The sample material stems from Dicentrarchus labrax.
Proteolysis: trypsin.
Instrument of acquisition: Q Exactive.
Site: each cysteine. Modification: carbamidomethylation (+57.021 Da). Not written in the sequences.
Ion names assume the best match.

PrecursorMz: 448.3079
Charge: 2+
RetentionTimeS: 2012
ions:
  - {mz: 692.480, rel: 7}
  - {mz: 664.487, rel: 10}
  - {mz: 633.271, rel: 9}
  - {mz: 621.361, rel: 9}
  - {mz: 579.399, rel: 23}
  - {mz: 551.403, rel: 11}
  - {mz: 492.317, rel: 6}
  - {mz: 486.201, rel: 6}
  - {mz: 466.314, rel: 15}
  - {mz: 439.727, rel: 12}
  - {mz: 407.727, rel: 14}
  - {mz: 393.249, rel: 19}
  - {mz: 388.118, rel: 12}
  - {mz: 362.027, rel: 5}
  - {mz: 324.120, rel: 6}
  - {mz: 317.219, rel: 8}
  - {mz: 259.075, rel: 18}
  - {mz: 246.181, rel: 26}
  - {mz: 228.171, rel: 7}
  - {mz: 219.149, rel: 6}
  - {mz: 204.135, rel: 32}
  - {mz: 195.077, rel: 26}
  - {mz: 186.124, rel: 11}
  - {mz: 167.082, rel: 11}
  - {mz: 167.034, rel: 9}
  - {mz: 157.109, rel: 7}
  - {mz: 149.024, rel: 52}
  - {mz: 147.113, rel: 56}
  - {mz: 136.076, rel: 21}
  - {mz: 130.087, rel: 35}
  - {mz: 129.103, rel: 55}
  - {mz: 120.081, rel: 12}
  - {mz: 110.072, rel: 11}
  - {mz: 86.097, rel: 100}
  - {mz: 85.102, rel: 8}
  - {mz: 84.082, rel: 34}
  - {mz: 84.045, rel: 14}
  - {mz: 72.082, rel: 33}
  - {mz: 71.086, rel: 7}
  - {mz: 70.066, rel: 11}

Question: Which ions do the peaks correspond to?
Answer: 70.066 [imm(P)], 72.082 [imm(V)], 84.082 [imm(K-17)], 86.097 [imm(L/I)], 129.103 [y1-18], 130.087 [y1-17], 147.113 [y1], 186.124 [y2-18], 204.135 [y2], 317.219 [y3], 466.314 [b4], 551.403 [a5], 579.399 [b5], 664.487 [a6], 692.480 [b6]

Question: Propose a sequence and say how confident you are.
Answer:
- RPLVIIGK [99%]

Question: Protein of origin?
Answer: 2-hydroxyacyl-CoA lyase 1 (hacl1, A0A8C4H8H5), residues 205 to 212.